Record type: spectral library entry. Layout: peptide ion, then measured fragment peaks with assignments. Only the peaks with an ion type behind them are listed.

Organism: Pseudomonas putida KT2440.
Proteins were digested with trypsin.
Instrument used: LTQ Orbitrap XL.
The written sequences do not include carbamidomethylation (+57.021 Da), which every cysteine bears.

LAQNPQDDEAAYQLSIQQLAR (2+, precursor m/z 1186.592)
[175.119 7] [y1], [243.108 15] [int. QN], [246.156 7] [y2], [313.186 16] [b3], [427.228 26] [b4]
[456.170 7] [int. PQDD], [487.300 7] [y4], [615.352 43] [y5], [728.437 7] [y6], [815.469 87] [y7]
[928.557 53] [y8], [973.480 82] [y17^2], [1056.615 67] [y9], [1219.674 84] [y10], [1290.713 62] [y11]
[1361.756 46] [y12], [1490.800 23] [y13], [1605.818 26] [y14], [1720.849 34] [y15], [1945.965 100] [y17]
Match probability: 99%

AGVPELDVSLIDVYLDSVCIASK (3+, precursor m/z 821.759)
[227.102 7] [int. PE], [228.133 3] [b3], [229.117 13] [int. LD], [234.144 24] [y2], [305.180 31] [y3]
[340.186 3] [int. PEL], [418.264 4] [y4], [455.210 33] [int. PELD], [554.277 22] [int. PELDV], [567.312 4] [b6]
[578.294 38] [y5], [677.363 9] [y6], [764.397 37] [y7], [781.412 8] [b8], [879.421 100] [y8]
[981.528 3] [b10], [992.502 58] [y9], [1155.567 50] [y10], [1209.626 32] [b12], [1308.702 4] [b13]
[1369.654 8] [y12]
Match probability: 99%

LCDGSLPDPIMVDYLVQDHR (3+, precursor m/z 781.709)
[175.119 40] [y1], [183.148 21] [int. LP-28], [211.145 10] [int. LP], [260.089 10] [int. DGS], [274.122 34] [b2]
[312.178 100] [y2], [555.266 22] [y4], [654.332 11] [y5], [743.376 94] [y12^2], [849.415 76] [y14^2]
[930.483 22] [y7], [1045.506 65] [y8], [1144.564 43] [y9], [1275.600 62] [y10], [1485.761 26] [y12]
Match probability: 99%

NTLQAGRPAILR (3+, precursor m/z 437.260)
[175.119 35] [y1], [188.103 17] [a2], [216.097 10] [b2], [391.754 4] [y7^2], [427.270 46] [y8^2]
[482.789 18] [y9-17^2], [491.299 94] [y9^2], [547.842 100] [y10^2], [569.373 9] [y5], [598.362 9] [y11^2]
Match probability: 99%